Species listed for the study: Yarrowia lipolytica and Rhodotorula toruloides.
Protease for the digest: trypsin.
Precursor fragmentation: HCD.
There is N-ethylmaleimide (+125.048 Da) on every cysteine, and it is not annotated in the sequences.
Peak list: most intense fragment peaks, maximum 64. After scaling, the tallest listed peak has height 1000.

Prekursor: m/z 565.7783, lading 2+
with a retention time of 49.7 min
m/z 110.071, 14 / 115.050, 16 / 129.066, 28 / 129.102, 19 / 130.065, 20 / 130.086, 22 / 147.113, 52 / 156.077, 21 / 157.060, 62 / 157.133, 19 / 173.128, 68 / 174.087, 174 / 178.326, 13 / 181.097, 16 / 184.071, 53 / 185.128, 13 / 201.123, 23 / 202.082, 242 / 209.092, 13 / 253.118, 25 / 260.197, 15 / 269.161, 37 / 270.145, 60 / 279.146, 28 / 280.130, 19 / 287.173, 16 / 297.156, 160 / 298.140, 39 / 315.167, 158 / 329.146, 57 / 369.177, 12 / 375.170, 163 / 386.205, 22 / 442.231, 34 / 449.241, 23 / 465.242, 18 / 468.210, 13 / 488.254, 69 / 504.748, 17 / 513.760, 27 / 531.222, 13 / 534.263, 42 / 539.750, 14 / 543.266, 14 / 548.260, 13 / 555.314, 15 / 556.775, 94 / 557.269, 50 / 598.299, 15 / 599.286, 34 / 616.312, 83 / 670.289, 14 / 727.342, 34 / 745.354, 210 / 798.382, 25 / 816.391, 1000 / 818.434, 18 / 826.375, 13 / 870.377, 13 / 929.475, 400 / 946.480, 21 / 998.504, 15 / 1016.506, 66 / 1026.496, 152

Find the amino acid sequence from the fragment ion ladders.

The precursor sits at m/z 565.7783 with charge 2+, so the neutral mass is 1129.542 Da.

y ions read from the C-terminal end; the starting point is water plus a proton (19.018):
y1 147.113: +128.095 = K
y2 375.170: +228.057 = C(+125.05)
y3 488.254: +113.084 = L/I
y4 616.312: +128.058 = Q
y5 745.354: +129.042 = E
y6 816.391: +71.037 = A
y7 929.475: +113.084 = L/I
y8 1016.506: +87.031 = S
From the final y ion to the full peptide (MH+): 114.04 = N

b series, N-terminal end first, starting from the mass of a proton (1.007):
b2 202.082: +201.075 = maybe N + S; order not shown
b3 315.167: +113.085 = L/I
b4 386.205: +71.038 = A

The peptide assignment is NSIAEQICK, for which the calculated mass is 1129.544 Da. The ladders do not distinguish L from I.

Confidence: firm
Peak identities: 816.391: y6, 929.475: y7, 202.082: b2, 745.354: y5, 174.087: a2, 375.170: y2, 297.156: b3-H2O, 315.167: b3, 556.775: precursor-H2O++, 616.312: y4, 488.254: y3, 173.128: internal-SI-CO, 1016.506: y8, 329.146: internal-AEQ, 184.071: b2-H2O, 147.113: y1, 557.269: precursor-NH3++, 298.140: b3-NH3, 442.231: internal-IAEQ, 727.342: y5-H2O, 599.286: y4-NH3, 798.382: y6-H2O, 201.123: internal-SI, 386.205: b4, 130.086: y1-NH3, 129.102: y1-H2O, 157.133: internal-IA-CO, 465.242: y7++, 287.173: a3, 998.504: y8-H2O, 598.299: y4-H2O, 185.128: internal-IA, 369.177: b4-NH3